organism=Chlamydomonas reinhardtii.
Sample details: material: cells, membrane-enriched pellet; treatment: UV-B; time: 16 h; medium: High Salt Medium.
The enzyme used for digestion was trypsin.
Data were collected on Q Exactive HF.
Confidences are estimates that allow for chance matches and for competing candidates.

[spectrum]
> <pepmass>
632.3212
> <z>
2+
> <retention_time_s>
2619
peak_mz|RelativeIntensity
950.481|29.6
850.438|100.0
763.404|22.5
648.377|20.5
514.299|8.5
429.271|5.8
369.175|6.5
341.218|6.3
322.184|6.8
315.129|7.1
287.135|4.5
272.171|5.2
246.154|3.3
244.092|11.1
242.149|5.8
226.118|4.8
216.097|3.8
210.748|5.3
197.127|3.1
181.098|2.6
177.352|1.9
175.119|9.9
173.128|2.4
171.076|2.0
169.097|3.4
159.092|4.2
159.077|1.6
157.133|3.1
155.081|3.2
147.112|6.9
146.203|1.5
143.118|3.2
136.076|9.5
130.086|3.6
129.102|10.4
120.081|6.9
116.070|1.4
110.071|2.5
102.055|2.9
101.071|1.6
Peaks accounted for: {"imm E": 102.055, "imm F": 120.081, "y1+": 175.119, "a3+": 216.097, "b3+": 244.092, "y2+": 246.154, "a4+": 287.135, "b4+": 315.129, "y6+": 648.377, "y7+": 763.404, "y8+": 850.438}
Best match: GGEAVSDLAAFAR (confidence 99%)
PTMs: none; Calculated mass: 1262.6255 Da; Error: +1.8 ppm; Intensity explained: 56%; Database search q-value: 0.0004; Source protein: NADP-dependent oxidoreductase domain-containing protein (CHLRE_02g095127v5, A0A2K3E1T8); Species: Chlamydomonas reinhardtii; Neutral mass: 1262.628 Da; Residues whose order the peaks leave open: G1-E3, L8-F11